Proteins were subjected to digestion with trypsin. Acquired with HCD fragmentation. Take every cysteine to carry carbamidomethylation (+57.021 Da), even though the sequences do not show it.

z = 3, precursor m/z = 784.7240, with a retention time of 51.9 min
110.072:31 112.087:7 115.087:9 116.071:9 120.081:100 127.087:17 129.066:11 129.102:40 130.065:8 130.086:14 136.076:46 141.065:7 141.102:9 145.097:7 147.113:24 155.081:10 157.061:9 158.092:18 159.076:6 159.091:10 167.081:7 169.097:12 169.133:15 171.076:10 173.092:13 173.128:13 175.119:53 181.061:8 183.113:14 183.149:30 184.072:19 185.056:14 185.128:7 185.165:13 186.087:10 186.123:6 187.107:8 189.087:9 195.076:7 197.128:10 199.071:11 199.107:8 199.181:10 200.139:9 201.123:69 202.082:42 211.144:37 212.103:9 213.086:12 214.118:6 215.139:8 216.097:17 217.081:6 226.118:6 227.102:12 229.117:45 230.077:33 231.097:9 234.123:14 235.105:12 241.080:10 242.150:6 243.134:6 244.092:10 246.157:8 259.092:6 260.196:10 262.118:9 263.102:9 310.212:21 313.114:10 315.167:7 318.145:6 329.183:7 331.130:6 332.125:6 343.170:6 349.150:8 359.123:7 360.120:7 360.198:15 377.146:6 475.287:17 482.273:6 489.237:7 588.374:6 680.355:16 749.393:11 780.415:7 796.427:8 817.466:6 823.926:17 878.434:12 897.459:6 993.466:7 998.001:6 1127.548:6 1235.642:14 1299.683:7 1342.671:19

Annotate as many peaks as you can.
175.119 y1 +R
246.157 y2 +A
360.198 y3 +N
489.237 y4 +E
749.393 y6 +FL
878.434 y7 +E
780.415 y13(2+)
823.926 y14(2+) +S
897.459 y15(2+) +F
998.001 y17(2+) +SN
229.117 b2 +VE
993.466 b9
680.355 b12(2+) +PLR
158.092 y1-NH3
343.170 y3-NH3
1342.671 b12-NH3
201.123 a2
310.212 VPL internal
349.150 SNF internal
482.273 PLRD internal
112.087 R-NH3 immonium
120.081 F immonium

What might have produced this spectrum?
1) VEESNFSTVPLRDEFLENAR - 0.99